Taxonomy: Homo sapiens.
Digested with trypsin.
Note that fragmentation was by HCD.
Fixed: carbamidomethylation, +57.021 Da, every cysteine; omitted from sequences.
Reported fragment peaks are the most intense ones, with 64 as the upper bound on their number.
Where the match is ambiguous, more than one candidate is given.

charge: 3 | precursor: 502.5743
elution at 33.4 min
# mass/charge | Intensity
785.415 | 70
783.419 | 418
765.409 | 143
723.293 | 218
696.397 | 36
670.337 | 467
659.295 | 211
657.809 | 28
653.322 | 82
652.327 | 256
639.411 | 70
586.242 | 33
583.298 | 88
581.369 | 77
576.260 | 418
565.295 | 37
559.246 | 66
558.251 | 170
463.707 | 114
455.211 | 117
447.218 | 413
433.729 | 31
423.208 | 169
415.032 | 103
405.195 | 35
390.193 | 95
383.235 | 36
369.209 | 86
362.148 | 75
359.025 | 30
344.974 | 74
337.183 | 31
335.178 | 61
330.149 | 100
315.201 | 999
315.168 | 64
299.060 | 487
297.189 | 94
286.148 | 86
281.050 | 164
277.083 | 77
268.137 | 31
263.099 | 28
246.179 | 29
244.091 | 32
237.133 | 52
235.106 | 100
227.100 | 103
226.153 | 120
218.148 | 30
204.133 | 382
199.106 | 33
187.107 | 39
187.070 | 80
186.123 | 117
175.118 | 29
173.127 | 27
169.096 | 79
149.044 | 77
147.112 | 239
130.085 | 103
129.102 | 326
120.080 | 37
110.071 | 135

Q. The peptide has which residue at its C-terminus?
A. It is lysine (K).

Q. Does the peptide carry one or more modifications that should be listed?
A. Yes. On the peptide: oxidation on M8.

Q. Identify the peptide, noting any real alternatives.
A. KPELDSLM[Oxidation]EGGEGK
Chance of being right: 99%
Alternatives: -

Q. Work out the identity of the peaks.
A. b6 at 670.34, b7 at 783.42, y6 at 576.26, y5 at 447.22, y2 at 204.13, y1-H2O at 129.10, b6-H2O at 652.33, y1 at 147.11, y7 at 723.29, y7-CH4SO at 659.30, y6-H2O at 558.25, b7-H2O at 765.41, b2 at 226.15, int PELD at 455.21, y2-H2O at 186.12, y1-NH3 at 130.09, int PE at 227.10, y7-CH4SO++ at 330.15, y4 at 390.19, b5 at 583.30, int EG at 187.07, b3-H2O++ at 169.10, int M[Oxidation]E at 277.08, y7++ at 362.15, y3-H2O at 315.17, y2-NH3 at 187.11, b5-H2O at 565.30, int PE-CO at 199.11, int EGG at 244.09, b3-H2O at 337.18

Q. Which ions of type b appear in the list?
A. b2, b5, b6 and b7.

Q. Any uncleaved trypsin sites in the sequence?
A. No missed cleavages.